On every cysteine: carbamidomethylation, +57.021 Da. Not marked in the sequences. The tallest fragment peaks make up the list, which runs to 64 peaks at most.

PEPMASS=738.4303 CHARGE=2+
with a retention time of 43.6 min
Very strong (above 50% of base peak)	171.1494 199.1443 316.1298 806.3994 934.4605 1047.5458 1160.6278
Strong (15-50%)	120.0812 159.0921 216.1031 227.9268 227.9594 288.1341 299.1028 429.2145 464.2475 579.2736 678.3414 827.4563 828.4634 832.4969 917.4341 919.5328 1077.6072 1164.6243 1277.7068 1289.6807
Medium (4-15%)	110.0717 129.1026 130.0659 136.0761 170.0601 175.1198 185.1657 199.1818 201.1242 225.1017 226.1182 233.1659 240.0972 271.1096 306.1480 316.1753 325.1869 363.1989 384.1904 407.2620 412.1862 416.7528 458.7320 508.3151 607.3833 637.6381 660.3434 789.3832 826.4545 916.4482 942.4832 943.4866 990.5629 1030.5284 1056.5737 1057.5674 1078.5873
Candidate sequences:
- VVLSSASPQVTFLK [very strong, 99%]
Theoretical neutral mass: 1474.8395 Da | Matched intensity: 25% | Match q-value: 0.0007 | Neutral mass: 1474.846 Da | Residues the ladder does not order: P8-Q9, F12-K14
Fragment ions: 120.0812 (imm(F)) | 129.1026 (y1-18) | 171.1494 (a2) | 199.1443 (b2) | 325.1869 (internal PQV) | 384.1904 (internal ASPQ) | 407.2620 (y3) | 416.7528 (y7^2) | 508.3151 (y4) | 607.3833 (y5) | 832.4969 (y7) | 919.5328 (y8) | 990.5629 (y9) | 1077.6072 (y10) | 1164.6243 (y11) | 1277.7068 (y12)
Looks chimeric with: WELLQQVDTSTR (2+, m/z 738.38): 175.1198 (y1) | 316.1298 (b2) | 363.1989 (y3) | 429.2145 (b3) | 464.2475 (y4) | 579.2736 (y5) | 678.3414 (y6) | 806.3994 (y7) | 934.4605 (y8) | 1047.5458 (y9) | 1160.6278 (y10) | 1289.6807 (y11)

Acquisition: Organisms in this study: Mus musculus and Heterocephalus glaber. Sample conditions: extract: in-gel tryptic digest. The enzyme used for digestion was trypsin. Fragmentation was carried out by HCD, with Orbitrap Exploris 480 as the instrument.